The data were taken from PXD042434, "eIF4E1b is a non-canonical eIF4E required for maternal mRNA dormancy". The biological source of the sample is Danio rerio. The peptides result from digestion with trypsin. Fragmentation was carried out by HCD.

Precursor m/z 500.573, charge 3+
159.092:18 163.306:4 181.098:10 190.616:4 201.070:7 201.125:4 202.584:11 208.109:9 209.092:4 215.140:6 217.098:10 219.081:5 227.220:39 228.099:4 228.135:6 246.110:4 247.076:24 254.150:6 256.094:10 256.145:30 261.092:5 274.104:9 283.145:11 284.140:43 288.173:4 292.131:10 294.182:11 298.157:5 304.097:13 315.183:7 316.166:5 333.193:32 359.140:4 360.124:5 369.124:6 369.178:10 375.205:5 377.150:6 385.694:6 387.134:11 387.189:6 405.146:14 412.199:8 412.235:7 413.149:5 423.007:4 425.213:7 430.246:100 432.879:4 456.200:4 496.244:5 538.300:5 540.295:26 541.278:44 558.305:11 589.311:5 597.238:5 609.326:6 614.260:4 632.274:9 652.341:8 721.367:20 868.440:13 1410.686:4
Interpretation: MDGTLNFYQPWK (confidence 99%)
Elemental formula: C70H98N16O19S | Bond coverage: 8 of 11 | From protein: Microfibril-associated glycoprotein 4-like (mfap4.14, A0A2R8RUH9) | Protein positions: 77-88 | Organism: Danio rerio | Precursor neutral mass: 1498.697 Da | Residues the ladder does not order: M1-D2, L5-N6, W11-K12
Fragment assignments: 430.246 [y3] | 541.278 [y4-NH3] | 284.140 [internal PW] | 333.193 [y2] | 256.145 [internal PW-CO] | 540.295 [y4-H2O] | 247.076 [b2] | 721.367 [y5] | 159.092 [imm W] | 405.146 [b4] | 304.097 [b3] | 868.440 [y6] | 558.305 [y4] | 387.134 [b4-H2O] | 292.131 [internal YQ] | 256.094 [internal DGT-H2O] | 274.104 [internal DGT] | 632.274 [b6] | 412.199 [internal QPW] | 315.183 [y2-H2O] | 412.235 [y3-H2O] | 215.140 [internal TL] | 377.150 [a4] | 228.135 [internal LN] | 387.189 [internal DGTL] | 219.081 [a2] | 375.205 [internal LNF] | 316.166 [y2-NH3] | 614.260 [b6-H2O]